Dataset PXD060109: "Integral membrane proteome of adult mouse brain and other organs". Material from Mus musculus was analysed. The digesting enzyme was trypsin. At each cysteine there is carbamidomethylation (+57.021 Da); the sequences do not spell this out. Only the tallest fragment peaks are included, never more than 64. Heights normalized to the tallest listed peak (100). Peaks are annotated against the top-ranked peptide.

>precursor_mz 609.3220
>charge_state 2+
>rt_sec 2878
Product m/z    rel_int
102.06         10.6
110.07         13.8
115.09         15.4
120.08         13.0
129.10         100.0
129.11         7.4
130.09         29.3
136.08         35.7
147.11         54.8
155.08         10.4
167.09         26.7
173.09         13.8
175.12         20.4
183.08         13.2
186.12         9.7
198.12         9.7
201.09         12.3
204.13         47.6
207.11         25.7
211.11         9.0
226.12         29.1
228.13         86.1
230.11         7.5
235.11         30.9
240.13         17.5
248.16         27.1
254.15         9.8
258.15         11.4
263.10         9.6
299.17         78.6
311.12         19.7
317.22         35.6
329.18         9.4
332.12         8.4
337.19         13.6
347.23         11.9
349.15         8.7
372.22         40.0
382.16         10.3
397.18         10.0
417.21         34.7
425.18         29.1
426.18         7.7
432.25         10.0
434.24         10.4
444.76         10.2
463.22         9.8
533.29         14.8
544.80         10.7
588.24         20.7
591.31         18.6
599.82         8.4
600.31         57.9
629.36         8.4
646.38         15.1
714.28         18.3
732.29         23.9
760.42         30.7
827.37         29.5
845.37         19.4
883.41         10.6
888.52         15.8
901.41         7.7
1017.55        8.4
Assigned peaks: 147.11 is y(1) | 204.13 is y(2) | 317.22 is y(3) | 432.25 is y(4) | 533.29 is y(5) | 646.38 is y(6) | 760.42 is y(7) | 888.52 is y(8) | 444.76 is y(8)²⁺ | 1017.55 is y(9) | 544.80 is y(10)²⁺ | 201.09 is b(2) | 901.41 is b(8) | 129.10 is y(1)-H2O | 130.09 is y(1)-NH3 | 186.12 is y(2)-H2O | 258.15 is y(5)-H2O²⁺ | 183.08 is b(2)-H2O | 883.41 is b(8)-H2O | 102.06 is a(1) | 173.09 is a(2) | 600.31 is parent-H2O²⁺ | 329.18 is internal-AEK
Top candidate: EAEKNLTDLGK, probability 99%
Modifications: none
Chemical formula: C51H88N14O20
Monoisotopic mass: 1216.6299 Da
Precursor mass error: -0.4 ppm
From protein: Synaptosomal-associated protein 25 (Snap25, P60879)
Residues: 73-83
Organism: Mus musculus